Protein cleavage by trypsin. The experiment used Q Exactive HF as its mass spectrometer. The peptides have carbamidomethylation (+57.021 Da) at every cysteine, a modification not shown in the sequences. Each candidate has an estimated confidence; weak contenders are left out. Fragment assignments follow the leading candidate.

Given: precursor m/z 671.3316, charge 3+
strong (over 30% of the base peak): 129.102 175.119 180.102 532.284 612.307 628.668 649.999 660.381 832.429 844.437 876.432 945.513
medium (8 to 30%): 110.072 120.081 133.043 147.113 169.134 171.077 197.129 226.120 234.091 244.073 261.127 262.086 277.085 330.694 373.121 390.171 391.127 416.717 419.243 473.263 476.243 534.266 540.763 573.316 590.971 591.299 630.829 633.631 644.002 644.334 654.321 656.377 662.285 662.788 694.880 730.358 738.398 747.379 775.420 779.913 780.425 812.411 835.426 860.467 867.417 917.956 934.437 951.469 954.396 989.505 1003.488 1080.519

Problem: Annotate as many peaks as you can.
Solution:
- y1 +R, 175.119
- y5, 532.284
- y6 +K, 660.381
- y6++, 330.694
- y8 +GD, 832.429
- y8++, 416.717
- y9 +L, 945.513
- y9++, 473.263
- y11++ +SL, 573.316
- y12++ +D, 630.829
- y13++ +K, 694.880
- y14++ +S, 738.398
- y16++ +EM[Oxidation], 876.432
- b2 +LM[Oxidation], 261.127
- b3 +E, 390.171
- b8, 954.396
- y16-CH4SO++, 844.437
- b2-CH4SO, 197.129
- prec-CH4SO+++, 649.999

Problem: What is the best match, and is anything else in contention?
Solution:
1. LM[Oxidation]EM[Oxidation]SKDSLLGDKGQTAR (very strong)

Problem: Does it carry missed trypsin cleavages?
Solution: The chain stayed uncut after K6 and K13, which makes 2.

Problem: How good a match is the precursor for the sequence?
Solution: The theoretical m/z is 671.3311, which gives an error of +0.8 ppm.